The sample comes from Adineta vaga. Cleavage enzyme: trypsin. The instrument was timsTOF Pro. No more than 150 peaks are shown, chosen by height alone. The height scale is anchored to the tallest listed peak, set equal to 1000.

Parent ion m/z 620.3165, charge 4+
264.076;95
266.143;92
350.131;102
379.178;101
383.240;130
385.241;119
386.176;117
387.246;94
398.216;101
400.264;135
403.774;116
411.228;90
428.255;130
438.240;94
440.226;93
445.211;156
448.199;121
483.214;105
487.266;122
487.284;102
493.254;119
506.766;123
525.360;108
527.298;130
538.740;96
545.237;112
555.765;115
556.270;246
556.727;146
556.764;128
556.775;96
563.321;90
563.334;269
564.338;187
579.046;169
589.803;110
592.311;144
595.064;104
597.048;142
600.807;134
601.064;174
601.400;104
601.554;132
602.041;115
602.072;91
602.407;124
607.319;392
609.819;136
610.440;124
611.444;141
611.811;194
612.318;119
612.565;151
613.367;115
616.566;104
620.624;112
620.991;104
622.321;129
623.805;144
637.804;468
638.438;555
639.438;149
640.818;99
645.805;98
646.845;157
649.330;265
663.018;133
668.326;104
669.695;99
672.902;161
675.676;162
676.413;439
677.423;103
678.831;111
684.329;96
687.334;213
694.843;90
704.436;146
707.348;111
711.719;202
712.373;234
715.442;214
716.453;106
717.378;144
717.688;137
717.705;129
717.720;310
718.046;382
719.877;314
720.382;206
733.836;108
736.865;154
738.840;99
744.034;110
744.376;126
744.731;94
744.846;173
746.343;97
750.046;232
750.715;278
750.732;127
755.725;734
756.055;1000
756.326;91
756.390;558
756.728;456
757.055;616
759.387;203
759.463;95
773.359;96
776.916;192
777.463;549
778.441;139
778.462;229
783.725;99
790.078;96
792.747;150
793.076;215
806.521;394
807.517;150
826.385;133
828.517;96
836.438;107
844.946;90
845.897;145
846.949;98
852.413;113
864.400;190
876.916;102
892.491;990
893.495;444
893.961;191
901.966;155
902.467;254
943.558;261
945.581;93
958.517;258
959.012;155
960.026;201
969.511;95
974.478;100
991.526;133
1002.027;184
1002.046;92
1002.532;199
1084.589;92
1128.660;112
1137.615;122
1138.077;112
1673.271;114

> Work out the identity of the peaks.
400.264 y3 +RPK, 563.334 y4 +Y, 676.413 y5 +L, 777.463 y6 +T, 892.491 y7 +D, 719.877 y11^2+, 844.946 y13^2+ +HL, 901.966 y14^2+ +N, 958.517 y15^2+ +L, 1002.027 y16^2+ +S, 717.378 y17^3+ +F, 755.725 y18^3+ +D, 383.240 y3-NH3, 759.463 y6-H2O, 438.240 y7-NH3^2+, 487.284 y8-H2O^2+, 836.438 y13-NH3^2+, 545.237 b5-H2O, 773.359 b7-NH3, 398.216 int HLF, 448.199 int FHY, 564.338 y4 isotope, 720.382 y11^2+ isotope, 756.055 y18^3+ isotope, 756.390 y18^3+ 2nd isotope, 756.728 y18^3+ 3rd isotope, 778.462 y6 isotope, 893.495 y7 isotope, 902.467 y14^2+ isotope, 959.012 y15^2+ isotope, 1002.532 y16^2+ isotope

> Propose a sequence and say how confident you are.
NVDFSLNHLFHYVDTLYRPK
Probability correct: 99%

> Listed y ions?
y3, y4, y5, y6, y7, y11, y13, y14, y15, y16, y17 and y18.

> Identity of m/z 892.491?
That's y7 at m/z 892.491, in other words the last 7 residues (DTLYRPK), charge 1+.